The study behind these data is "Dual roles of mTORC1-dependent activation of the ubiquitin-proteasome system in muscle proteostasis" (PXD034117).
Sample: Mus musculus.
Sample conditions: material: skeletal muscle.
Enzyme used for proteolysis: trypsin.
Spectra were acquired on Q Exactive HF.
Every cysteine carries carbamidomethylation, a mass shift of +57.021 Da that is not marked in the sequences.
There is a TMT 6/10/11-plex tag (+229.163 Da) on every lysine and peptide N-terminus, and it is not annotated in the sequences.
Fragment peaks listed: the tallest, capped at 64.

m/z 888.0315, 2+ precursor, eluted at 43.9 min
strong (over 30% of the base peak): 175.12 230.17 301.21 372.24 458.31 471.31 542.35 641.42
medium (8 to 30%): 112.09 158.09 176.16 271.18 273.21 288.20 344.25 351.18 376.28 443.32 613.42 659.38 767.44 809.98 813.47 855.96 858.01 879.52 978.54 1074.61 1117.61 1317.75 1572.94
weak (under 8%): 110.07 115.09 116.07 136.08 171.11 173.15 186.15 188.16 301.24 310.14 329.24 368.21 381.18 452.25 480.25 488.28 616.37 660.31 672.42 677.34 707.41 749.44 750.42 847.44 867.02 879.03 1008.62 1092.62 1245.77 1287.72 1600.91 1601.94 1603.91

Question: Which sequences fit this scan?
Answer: AAVAVPNRPPDAVLR
Confidence in the match: confident

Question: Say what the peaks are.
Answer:
112.09 imm R-NH3
158.09 y1-NH3
171.11 internal AV
175.12 y1
230.17 whole tag
271.18 y2-NH3
273.21 a1
288.20 y2
301.21 b1
310.14 internal PPD
344.25 a2
368.21 internal PNR
372.24 b2
381.18 internal PPDA
443.32 a3
458.31 y4
471.31 b3
480.25 internal PPDAV
542.35 b4
613.42 a5
641.42 b5
659.38 b11++
677.34 internal PNRPPD
749.44 y7-H2O
750.42 y7-NH3
767.44 y7
879.52 precursor-NH3++
1008.62 b8
1117.61 y10-NH3
1287.72 y12-NH3
1317.75 b11

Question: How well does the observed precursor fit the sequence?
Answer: Theoretical m/z = 888.0281, thus error = +3.8 ppm.

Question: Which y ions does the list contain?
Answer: y1, y2, y4 and y7.

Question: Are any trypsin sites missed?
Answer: None.